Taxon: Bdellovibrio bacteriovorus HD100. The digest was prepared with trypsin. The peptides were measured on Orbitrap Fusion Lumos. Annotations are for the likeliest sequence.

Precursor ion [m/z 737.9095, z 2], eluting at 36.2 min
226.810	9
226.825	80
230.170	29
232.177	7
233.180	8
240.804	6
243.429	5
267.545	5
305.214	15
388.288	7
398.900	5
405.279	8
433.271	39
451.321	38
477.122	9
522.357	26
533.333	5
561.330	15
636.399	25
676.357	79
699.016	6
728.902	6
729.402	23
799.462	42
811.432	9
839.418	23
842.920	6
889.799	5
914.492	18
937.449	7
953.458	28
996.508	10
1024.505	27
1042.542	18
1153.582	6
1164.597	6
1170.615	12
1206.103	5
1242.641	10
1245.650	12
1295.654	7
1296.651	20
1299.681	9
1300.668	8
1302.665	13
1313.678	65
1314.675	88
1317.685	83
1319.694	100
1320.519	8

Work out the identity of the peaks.
305.21 cleaved tag, 405.28 a(1), 433.27 b(1), 451.32 y(1), 522.36 y(2), 533.33 a(2), 561.33 b(2), 636.40 y(3), 676.36 b(3), 728.90 precursor-H2O²⁺, 729.40 precursor-NH3²⁺, 799.46 y(4), 839.42 b(4), 914.49 y(5), 953.46 b(5), 996.51 a(6), 1024.51 b(6), 1042.54 y(6)

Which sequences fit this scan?
- [TMTpro]-QQDYNAK[TMTpro]	very strong

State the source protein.
FMN oxidoreductase (Bd2664, Q6MJV4), residues 218 to 224.

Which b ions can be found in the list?
b1, b2, b3, b4, b5 and b6.

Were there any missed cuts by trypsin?
No missed cleavages.

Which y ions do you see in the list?
y1, y2, y3, y4, y5 and y6.